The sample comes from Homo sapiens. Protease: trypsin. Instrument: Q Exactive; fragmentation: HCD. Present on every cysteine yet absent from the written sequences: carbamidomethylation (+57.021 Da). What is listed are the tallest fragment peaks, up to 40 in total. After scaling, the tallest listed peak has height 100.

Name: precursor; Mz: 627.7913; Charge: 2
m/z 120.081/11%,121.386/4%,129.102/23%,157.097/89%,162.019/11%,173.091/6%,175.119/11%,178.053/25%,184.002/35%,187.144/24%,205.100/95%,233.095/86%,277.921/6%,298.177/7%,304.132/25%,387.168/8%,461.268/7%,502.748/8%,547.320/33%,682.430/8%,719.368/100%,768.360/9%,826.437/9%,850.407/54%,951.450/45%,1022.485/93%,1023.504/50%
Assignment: TMATMGDTLASR
Chance of being right: 0.99
Alternatives: none
Calculated monoisotopic mass: 1253.5744 Da
Matched intensity: 64%
Backbone bonds with an ion: 6 of 11
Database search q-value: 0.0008
Species: Homo sapiens
Observed mass: 1253.568 Da
Annotated peaks: 173.091 [internal AT], 175.119 [y1], 205.100 [a2], 233.095 [b2], 304.132 [b3], 387.168 [b4-H2O], 502.748 [y10-H2O^2+], 547.320 [y5], 719.368 [y7], 850.407 [y8], 951.450 [y9], 1022.485 [y10]